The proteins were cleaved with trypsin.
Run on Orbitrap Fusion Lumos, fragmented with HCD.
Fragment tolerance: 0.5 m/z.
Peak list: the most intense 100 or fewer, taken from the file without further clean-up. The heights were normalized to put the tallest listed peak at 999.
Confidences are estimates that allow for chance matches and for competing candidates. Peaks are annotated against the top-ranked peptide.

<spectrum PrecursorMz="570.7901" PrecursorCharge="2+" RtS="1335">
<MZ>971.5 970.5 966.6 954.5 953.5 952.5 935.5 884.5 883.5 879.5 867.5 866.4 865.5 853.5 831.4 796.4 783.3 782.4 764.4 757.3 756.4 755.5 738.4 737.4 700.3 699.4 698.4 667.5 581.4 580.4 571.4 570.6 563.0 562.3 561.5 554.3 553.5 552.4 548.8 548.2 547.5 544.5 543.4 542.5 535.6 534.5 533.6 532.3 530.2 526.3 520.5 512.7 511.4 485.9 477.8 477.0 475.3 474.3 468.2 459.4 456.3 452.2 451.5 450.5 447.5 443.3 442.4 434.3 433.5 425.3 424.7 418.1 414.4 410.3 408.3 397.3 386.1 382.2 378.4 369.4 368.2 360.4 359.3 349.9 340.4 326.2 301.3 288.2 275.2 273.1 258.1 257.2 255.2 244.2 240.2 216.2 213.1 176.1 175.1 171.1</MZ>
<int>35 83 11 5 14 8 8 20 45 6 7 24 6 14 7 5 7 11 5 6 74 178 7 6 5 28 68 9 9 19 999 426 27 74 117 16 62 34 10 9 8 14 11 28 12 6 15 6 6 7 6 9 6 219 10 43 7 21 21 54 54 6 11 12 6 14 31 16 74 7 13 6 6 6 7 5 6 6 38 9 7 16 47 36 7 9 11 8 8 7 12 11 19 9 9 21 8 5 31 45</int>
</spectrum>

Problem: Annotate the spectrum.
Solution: 175.1 (y1), 288.2 (y2), 359.3 (y3), 474.3 (y4), 561.5 (y5), 698.4 (y6), 349.9 (y6(2+)), 755.5 (y7), 378.4 (y7(2+)), 883.5 (y8), 442.4 (y8(2+)), 970.5 (y9), 485.9 (y9(2+)), 542.5 (y10(2+)), 171.1 (b2), 258.1 (b3), 386.1 (b4), 580.4 (b6), 782.4 (b8), 853.5 (b9), 966.6 (b10), 456.3 (y4-H2O), 737.4 (y7-H2O), 738.4 (y7-NH3), 865.5 (y8-H2O), 866.4 (y8-NH3), 952.5 (y9-H2O), 953.5 (y9-NH3), 477.0 (y9-H2O(2+)), 240.2 (b3-H2O), 368.2 (b4-H2O), 425.3 (b5-H2O), 764.4 (b8-H2O), 360.4 (y3 isotope), 475.3 (y4 isotope), 581.4 (b6 isotope), 699.4 (y6 isotope), 756.4 (y7 isotope), 783.3 (b8 isotope), 867.5 (y8-NH3 isotope), 884.5 (y8 isotope), 954.5 (y9-NH3 isotope), 971.5 (y9 isotope)

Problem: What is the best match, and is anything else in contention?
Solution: GLSQGHSDAIR (firm)